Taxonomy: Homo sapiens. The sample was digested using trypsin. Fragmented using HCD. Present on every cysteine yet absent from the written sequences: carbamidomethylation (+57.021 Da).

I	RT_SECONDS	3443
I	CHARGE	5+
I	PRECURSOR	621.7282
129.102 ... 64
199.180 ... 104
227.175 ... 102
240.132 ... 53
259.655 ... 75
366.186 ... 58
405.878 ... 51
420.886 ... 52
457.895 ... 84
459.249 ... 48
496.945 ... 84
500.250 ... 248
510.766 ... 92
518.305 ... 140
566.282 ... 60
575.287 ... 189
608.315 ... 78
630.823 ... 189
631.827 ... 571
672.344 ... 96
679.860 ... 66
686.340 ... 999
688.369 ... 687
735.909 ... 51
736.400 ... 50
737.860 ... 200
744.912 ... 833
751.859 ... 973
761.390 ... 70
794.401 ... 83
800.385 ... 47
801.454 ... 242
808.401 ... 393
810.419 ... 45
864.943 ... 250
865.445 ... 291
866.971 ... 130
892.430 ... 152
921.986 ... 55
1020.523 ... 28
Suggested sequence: GADEQRRSVPFQMLLLLEKMQDSRQK with an M+1 precursor (prob. 0.90)
Intensity explained: 88%
Protein: Ubl carboxyl-terminal hydrolase 18 (USP18, Q9UMW8)
Residues: 91-116
Taxon: Homo sapiens
Measured neutral mass: 3103.605 Da (M+1 peak)
Order not fixed by the main ion series: G1-V9, F11-Q12, Q21-D22, S23-K26
Annotated peaks:
- y4, 518.305
- y4 2+, 259.655
- y6, 761.390
- y7, 892.430
- y8, 1020.523
- y8 2+, 510.766
- y9 2+, 575.287
- y10 2+, 631.827
- y11 2+, 688.369
- y11 3+, 459.249
- y12 2+, 744.912
- y12 3+, 496.945
- y13 2+, 801.454
- y14 2+, 866.971
- b9 2+, 500.250
- b10 3+, 366.186
- b12 2+, 686.340
- b12 3+, 457.895
- b13 2+, 751.859
- b14 2+, 808.401
- b15 2+, 864.943
- y1-H2O, 129.102
- y9-H2O 2+, 566.282
- y11-NH3 2+, 679.860
- y12-H2O 2+, 735.909
- y12-NH3 2+, 736.400
- int. LL-CO, 199.180
- int. LL, 227.175
- b15 2+ isotope, 865.445